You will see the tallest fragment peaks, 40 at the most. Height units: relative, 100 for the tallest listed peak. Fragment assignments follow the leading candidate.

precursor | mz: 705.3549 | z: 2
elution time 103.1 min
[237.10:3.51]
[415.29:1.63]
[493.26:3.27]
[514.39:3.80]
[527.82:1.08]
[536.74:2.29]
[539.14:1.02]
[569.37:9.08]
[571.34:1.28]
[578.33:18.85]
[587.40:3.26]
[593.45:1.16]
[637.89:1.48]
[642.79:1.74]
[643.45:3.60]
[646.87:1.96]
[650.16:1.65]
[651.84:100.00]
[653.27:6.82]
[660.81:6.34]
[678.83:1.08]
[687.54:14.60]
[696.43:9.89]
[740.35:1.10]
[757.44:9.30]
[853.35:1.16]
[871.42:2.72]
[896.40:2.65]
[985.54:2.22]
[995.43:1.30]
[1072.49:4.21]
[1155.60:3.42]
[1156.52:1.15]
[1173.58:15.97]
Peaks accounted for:
237.10	y2
415.29	b2
514.39	b3
571.34	b4
653.27	y6
696.43	precursor-H2O++
757.44	b5
871.42	b6
896.40	y8
985.54	b7
1072.49	b8
1155.60	b9-H2O
1173.58	b9
Best hit: [TMT6plex]-ANVGWNNSTFA, probability 99%
Chemical formula: C60[13C]4H93N16[15N]O19 | Calculated monoisotopic mass: 1408.6938 Da | Mass error: +1.0 ppm | Specificity: one end was not made by the enzyme

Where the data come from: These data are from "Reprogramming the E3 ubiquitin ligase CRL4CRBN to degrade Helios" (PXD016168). The sample under study is from Homo sapiens. Sample details: run type: fraction series; strain: Jurkat; material: cells; health: T-cell acute lymphoblastic leukemia cell line; time: 4 hours; tmt channels: vehicle (DMSO) x3, ALV1 1 µM, ALV2 1 µM; fraction: 3. Peptides were generated by digestion with trypsin. Mass spectrometer: Orbitrap Fusion Lumos. Fragmentation method: CID. Expect fragment mass errors of up to 0.5 m/z.